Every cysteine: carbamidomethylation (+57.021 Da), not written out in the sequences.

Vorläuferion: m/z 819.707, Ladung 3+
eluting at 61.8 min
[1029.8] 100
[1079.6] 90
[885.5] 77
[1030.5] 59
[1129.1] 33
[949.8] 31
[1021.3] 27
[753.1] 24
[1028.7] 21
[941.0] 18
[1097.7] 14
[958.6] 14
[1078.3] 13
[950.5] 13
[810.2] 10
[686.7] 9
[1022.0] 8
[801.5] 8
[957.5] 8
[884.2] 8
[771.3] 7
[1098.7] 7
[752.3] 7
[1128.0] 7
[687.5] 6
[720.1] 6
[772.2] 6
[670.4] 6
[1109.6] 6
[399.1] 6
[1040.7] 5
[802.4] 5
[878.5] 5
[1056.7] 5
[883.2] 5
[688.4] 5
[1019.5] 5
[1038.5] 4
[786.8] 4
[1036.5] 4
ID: VTVVCEPEDYAGVAAEMHGSDSK[+6.0201] - 90%
Modifications: a heavy SILAC label on K23
Elemental formula: C96[13C]6H159N27O39S2
Bond coverage: 7 of 22
Ions assigned: 1038.5 y10, 885.5 y17++, 949.8 y18++, 1029.8 y19++, 1079.6 y20++, 1129.1 y21++, 753.1 y21+++, 1109.6 b21++, 878.5 y8-H2O, 941.0 y18-H2O++, 670.4 b6-H2O

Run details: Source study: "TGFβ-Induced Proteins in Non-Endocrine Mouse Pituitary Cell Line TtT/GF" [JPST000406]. Organism: Mus musculus. Proteolysis was carried out with trypsin. Recorded on LTQ Orbitrap. MS2 resolution: low (0.5 m/z tolerance).